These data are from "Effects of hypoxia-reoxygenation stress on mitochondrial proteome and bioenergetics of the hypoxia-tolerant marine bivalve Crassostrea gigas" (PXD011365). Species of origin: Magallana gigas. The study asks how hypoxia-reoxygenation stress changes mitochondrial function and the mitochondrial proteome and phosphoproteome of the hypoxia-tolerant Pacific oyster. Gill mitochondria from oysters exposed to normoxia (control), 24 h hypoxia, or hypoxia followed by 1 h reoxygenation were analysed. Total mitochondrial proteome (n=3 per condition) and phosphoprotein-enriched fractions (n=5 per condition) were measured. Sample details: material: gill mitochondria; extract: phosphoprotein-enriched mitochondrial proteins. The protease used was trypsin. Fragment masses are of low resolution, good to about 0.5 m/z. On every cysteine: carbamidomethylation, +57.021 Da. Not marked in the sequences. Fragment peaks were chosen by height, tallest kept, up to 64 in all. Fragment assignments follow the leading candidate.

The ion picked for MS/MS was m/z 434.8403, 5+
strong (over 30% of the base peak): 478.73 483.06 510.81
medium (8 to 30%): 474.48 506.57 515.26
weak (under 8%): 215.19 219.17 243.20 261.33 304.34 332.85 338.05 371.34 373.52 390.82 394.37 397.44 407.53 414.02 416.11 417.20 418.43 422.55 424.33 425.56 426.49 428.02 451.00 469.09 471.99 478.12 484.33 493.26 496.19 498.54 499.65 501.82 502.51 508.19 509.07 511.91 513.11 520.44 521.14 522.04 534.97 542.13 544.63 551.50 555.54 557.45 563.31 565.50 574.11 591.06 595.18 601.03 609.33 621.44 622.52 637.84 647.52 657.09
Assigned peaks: 243.20 [b2 +IE], 215.19 [a2]
Candidate sequences: {"IEQLQHQLANHLALEKER": "probable"}
PTMs: none; Precursor error: -0.2 ppm; Stretches of unproven order: I1-E2, Q3-R18